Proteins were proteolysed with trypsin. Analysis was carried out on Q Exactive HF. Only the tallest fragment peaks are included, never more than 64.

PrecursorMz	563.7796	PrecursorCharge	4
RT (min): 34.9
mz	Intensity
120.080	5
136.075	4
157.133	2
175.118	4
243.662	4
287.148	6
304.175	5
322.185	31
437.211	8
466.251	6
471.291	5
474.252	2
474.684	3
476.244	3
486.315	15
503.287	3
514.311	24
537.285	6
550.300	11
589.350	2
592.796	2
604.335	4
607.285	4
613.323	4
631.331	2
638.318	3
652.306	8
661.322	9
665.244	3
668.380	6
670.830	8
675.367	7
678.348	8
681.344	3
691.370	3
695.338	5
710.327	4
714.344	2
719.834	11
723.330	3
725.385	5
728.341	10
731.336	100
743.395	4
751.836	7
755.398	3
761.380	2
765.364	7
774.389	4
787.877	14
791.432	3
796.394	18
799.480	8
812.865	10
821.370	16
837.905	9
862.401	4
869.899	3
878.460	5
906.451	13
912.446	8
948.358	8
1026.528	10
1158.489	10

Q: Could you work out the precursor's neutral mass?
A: Neutral mass = 4 × (m/z − 1.00728) = 2251.089 Da.

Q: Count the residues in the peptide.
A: 18 residues in total.

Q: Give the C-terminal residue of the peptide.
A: R (arginine).

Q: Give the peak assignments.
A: y1 (175.12) | y2 (322.19) | y3 (437.21) | y4 (550.30) | y5 (678.35) | y6 (791.43) | y7 (906.45) | y9^2 (613.32) | y10^2 (670.83) | y11^2 (728.34) | y13^2 (821.37) | y14^2 (869.90) | b2 (304.18) | b4 (514.31) | b6 (668.38) | b8 (912.45) | b12^2 (731.34) | b13^2 (787.88) | y5-NH3 (661.32) | y11-NH3^2 (719.83) | y13-NH3^2 (812.87) | b2-NH3 (287.15) | a4 (486.32) | imm F (120.08) | imm Y (136.08)

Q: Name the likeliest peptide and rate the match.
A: FRPIPGEDDRYDLQIDFR
Reliability: 0.99

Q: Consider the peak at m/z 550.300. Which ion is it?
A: The peak at m/z 550.300 belongs to y4, i.e. the last 4 residues (IDFR), charge 1+.

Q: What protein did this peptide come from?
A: Uncharacterized protein (PPAR00522_LOCUS6461, A0A7S0URQ0, Polytomella parva), residues 174 to 191.